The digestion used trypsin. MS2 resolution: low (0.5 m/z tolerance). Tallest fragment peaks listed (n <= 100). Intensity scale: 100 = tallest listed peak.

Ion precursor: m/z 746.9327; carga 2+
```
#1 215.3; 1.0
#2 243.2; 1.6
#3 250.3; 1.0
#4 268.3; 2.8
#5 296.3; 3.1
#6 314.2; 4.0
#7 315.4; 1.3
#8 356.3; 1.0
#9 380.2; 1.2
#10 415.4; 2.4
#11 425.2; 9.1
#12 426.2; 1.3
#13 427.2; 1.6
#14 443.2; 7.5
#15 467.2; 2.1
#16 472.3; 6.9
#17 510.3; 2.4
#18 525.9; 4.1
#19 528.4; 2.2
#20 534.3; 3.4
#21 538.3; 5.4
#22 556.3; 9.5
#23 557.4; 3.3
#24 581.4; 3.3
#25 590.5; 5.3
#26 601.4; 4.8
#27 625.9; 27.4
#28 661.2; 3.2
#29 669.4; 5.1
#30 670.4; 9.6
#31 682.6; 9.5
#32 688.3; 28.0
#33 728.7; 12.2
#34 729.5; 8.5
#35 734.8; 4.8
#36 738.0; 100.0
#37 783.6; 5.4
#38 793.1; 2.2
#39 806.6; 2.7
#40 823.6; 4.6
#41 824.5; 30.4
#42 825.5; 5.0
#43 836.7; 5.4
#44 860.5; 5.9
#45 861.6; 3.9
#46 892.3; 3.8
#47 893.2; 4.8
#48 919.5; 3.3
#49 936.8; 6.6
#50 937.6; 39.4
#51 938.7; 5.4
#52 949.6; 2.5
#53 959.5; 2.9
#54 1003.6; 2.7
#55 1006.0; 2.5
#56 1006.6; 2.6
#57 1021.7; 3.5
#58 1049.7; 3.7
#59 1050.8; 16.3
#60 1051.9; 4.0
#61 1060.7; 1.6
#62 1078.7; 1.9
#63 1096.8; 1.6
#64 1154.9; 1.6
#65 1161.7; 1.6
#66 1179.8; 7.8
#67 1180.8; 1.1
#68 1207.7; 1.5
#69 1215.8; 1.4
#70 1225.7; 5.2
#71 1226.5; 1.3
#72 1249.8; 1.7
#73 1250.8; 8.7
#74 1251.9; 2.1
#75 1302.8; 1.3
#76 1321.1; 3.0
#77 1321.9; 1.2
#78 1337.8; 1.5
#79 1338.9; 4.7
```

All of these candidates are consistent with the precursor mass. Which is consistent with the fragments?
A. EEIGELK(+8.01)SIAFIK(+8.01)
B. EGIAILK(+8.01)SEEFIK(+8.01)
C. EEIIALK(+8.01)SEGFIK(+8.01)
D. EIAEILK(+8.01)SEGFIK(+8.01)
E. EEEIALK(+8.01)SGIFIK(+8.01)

D (EIAEILK(+8.01)SEGFIK(+8.01)). b and y ions matched to peaks: 7 for A, 9 for B, 15 for C, 24 for D and 8 for E.

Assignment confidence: very strong
Fragment ions: 243.2 (b2), 268.3 (y2), 296.3 (b3-H2O), 314.2 (b3), 425.2 (b4-H2O), 426.2 (b4-H2O 13C), 443.2 (b4), 472.3 (y4), 525.9 (y9²⁺), 528.4 (a5), 538.3 (b5-H2O), 556.3 (b5), 557.4 (b5 13C), 590.5 (y10²⁺), 601.4 (y5), 625.9 (y11²⁺), 669.4 (b6), 670.4 (y6-H2O), 682.6 (y12²⁺), 688.3 (y6), 738.0 (precursor-H2O²⁺), 806.6 (y7-H2O), 824.5 (y7), 825.5 (y7 13C), 937.6 (y8), 938.7 (y8 13C), 1003.6 (b9-H2O), 1021.7 (b9), 1050.8 (y9), 1051.9 (y9 13C), 1179.8 (y10), 1180.8 (y10 13C), 1207.7 (b11-H2O), 1225.7 (b11), 1226.5 (b11 13C), 1250.8 (y11), 1251.9 (y11 13C), 1338.9 (b12)